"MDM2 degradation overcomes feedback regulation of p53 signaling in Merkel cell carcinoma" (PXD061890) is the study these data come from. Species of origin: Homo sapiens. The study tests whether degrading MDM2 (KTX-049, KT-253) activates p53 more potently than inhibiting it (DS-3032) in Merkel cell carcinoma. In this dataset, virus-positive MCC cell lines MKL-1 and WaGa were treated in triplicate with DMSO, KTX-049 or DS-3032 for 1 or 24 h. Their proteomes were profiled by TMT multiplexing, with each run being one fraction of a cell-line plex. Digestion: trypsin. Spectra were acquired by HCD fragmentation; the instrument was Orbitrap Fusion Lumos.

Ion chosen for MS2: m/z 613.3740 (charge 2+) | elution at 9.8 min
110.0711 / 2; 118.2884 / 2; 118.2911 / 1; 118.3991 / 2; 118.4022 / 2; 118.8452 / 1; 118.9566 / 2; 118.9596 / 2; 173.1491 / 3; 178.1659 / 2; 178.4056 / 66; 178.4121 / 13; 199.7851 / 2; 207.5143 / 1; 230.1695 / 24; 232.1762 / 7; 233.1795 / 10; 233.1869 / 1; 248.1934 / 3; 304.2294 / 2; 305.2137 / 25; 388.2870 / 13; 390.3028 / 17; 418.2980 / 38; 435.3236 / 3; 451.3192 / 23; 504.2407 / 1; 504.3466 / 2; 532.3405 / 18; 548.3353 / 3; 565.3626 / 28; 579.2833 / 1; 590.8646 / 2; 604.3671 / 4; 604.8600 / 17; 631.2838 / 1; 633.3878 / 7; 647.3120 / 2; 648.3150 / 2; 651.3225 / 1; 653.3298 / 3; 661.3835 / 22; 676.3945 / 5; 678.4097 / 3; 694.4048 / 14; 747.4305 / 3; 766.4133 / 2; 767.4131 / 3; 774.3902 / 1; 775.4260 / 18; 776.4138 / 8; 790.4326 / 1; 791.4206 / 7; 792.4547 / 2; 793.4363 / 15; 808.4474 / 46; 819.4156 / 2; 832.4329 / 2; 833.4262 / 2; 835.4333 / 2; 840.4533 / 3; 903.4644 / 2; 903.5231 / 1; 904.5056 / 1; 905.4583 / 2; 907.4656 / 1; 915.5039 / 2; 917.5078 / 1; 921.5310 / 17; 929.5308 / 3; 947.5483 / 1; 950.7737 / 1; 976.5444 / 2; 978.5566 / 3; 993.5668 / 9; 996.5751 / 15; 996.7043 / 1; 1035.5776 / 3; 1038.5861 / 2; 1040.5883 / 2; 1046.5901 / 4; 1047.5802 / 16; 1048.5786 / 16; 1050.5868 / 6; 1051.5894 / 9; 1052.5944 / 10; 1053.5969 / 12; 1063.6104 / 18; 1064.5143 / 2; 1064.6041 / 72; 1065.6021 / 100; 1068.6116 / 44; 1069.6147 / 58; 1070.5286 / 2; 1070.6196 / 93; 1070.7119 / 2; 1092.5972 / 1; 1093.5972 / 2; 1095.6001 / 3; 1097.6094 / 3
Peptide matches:
1. [+304.2071]-LGGEGGK[+304.2071] (prob. 80%)
Precursor neutral mass: 1224.733 Da
Annotation:
y1 451.3192
y3 565.3626
y4 694.4048
y6 808.4474
b1 418.2980
b3 532.3405
b4 661.3835
b6 775.4260
y3-NH3 548.3353
y4-H2O 676.3945
y6-H2O 790.4326
y6-NH3 791.4206
a1 390.3028
a3 504.3466
a4 633.3878
a6 747.4305
precursor-H2O(2+) 604.3671
precursor-NH3(2+) 604.8600
tag ion 305.2137